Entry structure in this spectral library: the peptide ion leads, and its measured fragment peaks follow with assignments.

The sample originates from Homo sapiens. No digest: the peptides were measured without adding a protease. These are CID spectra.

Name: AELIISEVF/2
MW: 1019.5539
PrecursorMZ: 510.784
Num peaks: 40
151.135 33
166.086 102 y1
178.245 29
265.122 42
265.155 52 y2
316.151 45 internal SEV
336.159 62
345.213 55
346.234 51
362.174 30
394.197 103 y3
427.255 184 b4
429.227 44
443.251 49 internal IISE
449.242 37
452.228 63
461.261 41
481.229 968 y4
487.293 26
492.236 105
492.284 79
493.295 68
528.268 38
540.340 999 b5
560.314 62
572.294 33
578.287 56
594.314 219 y5
627.371 142 b6
658.365 36
673.368 46
674.370 94
675.335 26
685.378 64
738.402 28 b7-H2O
756.414 100 b7
789.451 32
837.474 35 b8-H2O
855.483 482 b8
903.449 79
ID confidence: secure, 99%